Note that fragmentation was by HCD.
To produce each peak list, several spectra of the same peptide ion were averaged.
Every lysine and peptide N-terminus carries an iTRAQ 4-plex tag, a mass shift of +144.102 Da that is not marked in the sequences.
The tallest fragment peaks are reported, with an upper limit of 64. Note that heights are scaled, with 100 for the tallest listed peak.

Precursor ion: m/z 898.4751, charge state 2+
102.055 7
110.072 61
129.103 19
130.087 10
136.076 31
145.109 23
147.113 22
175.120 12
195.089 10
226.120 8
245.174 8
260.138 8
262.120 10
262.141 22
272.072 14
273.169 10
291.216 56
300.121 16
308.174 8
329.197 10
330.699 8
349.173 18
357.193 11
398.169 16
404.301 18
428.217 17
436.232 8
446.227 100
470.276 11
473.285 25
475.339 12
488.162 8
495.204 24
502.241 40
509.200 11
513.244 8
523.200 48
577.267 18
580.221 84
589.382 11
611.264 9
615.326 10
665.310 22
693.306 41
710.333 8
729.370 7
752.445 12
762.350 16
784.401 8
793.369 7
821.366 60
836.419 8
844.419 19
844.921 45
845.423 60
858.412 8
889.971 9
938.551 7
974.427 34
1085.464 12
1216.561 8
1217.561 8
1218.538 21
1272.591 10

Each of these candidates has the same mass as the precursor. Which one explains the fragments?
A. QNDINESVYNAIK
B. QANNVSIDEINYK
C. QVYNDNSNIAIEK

QNDINESVYNAIK, listed as A.

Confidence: very high, 99%
Explained peaks:
102.055 → imm E
136.076 → imm Y
145.109 → whole tag
245.174 → a1
273.169 → b1
291.216 → y1
404.301 → y2
475.339 → y3
502.241 → b3
589.382 → y4
615.326 → b4
729.370 → b5
752.445 → y5
858.412 → b6
889.971 → p-NH3(2+)
938.551 → y7